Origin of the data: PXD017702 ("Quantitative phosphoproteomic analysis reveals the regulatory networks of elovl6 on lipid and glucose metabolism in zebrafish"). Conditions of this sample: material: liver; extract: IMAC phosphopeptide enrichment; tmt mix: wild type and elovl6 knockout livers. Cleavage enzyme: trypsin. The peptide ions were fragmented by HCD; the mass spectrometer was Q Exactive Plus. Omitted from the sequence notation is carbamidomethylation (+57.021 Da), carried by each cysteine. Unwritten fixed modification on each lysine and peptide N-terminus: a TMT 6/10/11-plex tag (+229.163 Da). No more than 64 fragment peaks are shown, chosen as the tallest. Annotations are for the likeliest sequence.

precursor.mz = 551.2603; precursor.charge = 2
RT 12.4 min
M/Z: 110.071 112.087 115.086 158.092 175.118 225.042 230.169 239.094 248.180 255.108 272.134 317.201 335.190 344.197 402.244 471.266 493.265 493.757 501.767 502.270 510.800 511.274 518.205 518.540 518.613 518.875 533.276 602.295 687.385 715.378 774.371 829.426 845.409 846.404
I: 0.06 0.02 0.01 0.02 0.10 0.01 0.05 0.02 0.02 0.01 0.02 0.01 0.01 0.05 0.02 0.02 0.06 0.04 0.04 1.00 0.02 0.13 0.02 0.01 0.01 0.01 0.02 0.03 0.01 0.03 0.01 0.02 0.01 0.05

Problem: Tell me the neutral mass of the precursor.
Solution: 1100.506 Da, from (m/z − 1.00728) × 2.

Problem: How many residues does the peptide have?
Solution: A total of 7 residues.

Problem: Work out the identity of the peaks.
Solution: 175.118 -> y1, 402.244 -> y3, 317.201 -> b1, 533.276 -> b3, 158.092 -> y1-NH3, 272.134 -> y2-NH3, 471.266 -> y4-H3PO4, 602.295 -> b4-H3PO4, 715.378 -> b5-H3PO4, 829.426 -> b6-H3PO4, 502.270 -> precursor-H3PO4++, 112.087 -> imm. R-NH3, 230.169 -> cleaved tag

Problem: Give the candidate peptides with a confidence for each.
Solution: SSES[+79.9663]INR
Certainty: almost certain, 98%
Lower-ranked matches: none in contention

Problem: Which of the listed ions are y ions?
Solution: y1 and y3.

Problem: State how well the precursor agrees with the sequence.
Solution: A theoretical m/z of 551.2606 puts the error at -0.5 ppm.

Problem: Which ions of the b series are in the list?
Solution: b1 and b3.

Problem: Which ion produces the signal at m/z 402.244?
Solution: Identity of m/z 402.244: y3 - the last 3 residues (INR), charge 1+.